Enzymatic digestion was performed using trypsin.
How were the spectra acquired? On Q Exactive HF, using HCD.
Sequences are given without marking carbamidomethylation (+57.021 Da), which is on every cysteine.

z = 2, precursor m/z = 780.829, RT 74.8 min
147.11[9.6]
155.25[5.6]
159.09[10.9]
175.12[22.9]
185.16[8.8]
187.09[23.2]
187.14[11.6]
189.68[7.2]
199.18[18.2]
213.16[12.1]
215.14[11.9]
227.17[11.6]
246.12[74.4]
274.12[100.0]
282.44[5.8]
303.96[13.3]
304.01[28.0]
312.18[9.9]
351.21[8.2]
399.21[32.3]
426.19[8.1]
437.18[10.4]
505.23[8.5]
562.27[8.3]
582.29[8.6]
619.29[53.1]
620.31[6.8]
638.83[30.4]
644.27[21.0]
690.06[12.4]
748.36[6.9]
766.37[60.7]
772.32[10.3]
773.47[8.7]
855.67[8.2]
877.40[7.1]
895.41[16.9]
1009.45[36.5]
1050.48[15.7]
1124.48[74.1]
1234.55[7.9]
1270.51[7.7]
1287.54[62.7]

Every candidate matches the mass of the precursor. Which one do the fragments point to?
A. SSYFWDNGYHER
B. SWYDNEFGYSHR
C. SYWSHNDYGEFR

Result: B, SWYDNEFGYSHR. The matched b and y ions number 1 for A, 14 for B and 3 for C.

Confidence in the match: very high, 99%
Fragment annotation:
159.09  W immonium
175.12  y1
246.12  a2
274.12  b2
312.18  y2
399.21  y3
437.18  b3
505.23  y8²⁺
562.27  y4
619.29  y5
644.27  y10²⁺
748.36  y6-H2O
766.37  y6
772.32  parent-NH3²⁺
877.40  y7-H2O
895.41  y7
1009.45  y8
1124.48  y9
1270.51  y10-NH3
1287.54  y10